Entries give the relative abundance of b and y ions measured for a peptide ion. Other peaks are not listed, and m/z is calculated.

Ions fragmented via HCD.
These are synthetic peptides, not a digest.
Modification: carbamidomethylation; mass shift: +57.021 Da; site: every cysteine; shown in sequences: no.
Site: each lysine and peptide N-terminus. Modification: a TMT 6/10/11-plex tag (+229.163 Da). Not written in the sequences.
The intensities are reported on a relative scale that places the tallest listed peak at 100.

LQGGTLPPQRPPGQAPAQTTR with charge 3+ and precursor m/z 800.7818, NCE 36
175.119	10	y1
276.167	1	y2
343.254	11	b1
471.313	7	b2
513.770	1	y10(2+)
528.334	2	b3
562.296	11	y11(2+)
585.356	2	b4
639.380	13	b10(2+)
673.363	4	y6
686.403	15	b5
744.400	3	y7
752.903	2	y14(2+)
799.488	23	b6
801.429	100	y15(2+)
828.973	5	b14(2+)
857.971	3	y16(2+)
864.491	7	b15(2+)
872.458	1	y8
896.540	1	b7
908.495	2	y17(2+)
929.480	3	y9
937.006	3	y18(2+)
948.536	3	b17(2+)
965.516	11	y19(2+)
1012.566	4	b18(2+)
1026.533	5	y10
1029.546	15	y20(2+)
1063.089	2	b19(2+)
1113.613	5	b20(2+)
1123.585	47	y11

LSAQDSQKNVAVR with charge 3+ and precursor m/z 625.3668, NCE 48
175.119	100	y1
274.187	9	y2
343.254	54	b1
345.224	17	y3
430.286	46	b2
444.293	13	y4
458.301	3	y6(2+)
501.323	43	b3
558.336	13	y5
565.846	18	y8(2+)
623.359	2	y9(2+)
629.382	20	b4
658.882	10	b8(2+)
687.389	11	y10(2+)
715.904	24	b9(2+)
744.409	42	b5
765.438	3	b10(2+)
766.423	3	y12(2+)
831.441	8	b6
850.491	3	b12(2+)
959.500	9	b7
1130.684	4	y8
1245.711	3	y9
1531.839	2	y12

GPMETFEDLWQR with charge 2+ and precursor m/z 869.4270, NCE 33
175.119	31	y1
287.192	29	b1
303.178	7	y2
489.257	6	y3
515.285	8	b3
602.341	100	y4
644.328	20	b4
717.368	20	y5
726.335	3	y11(2+)
745.375	12	b5
846.410	4	y6
892.444	9	b6
993.479	8	y7
1021.486	12	b7
1094.526	15	y8
1136.513	66	b8
1223.569	5	y9
1249.597	20	b9
1354.610	2	y10
1435.677	6	b10
1451.662	10	y11